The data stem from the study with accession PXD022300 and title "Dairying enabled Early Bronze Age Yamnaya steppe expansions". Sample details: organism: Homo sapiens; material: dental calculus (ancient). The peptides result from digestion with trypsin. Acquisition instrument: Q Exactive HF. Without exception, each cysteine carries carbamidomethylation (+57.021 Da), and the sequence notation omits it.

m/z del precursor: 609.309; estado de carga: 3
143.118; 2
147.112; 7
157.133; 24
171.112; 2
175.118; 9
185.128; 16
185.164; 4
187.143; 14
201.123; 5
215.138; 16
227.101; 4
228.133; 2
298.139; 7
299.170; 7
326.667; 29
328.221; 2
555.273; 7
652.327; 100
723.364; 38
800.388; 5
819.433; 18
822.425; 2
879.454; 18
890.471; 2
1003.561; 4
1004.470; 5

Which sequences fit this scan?
AINPEAGFFGVAPGTSYK
Reliability: confident, 99%
Other possibilities: none

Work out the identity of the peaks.
internal VA-CO 143.118 | y1+ 147.112 | a2+ 157.133 | internal VA 171.112 | b2+ 185.128 | internal PE 227.101 | internal IN 228.133 | internal PEA 298.139 | b3+ 299.170 | y6++ 326.667 | y5+ 555.273 | y6+ 652.327 | y7+ 723.364 | b8+ 800.388 | y8+ 822.425 | y9+ 879.454 | b10+ 1004.470

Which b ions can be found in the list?
b2, b3, b8 and b10.

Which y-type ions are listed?
y1, y5, y6, y7, y8 and y9.

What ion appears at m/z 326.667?
The peak at m/z 326.667 is y6++: the last 6 residues (PGTSYK), charge 2+.

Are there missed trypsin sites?
Missed cleavages: none.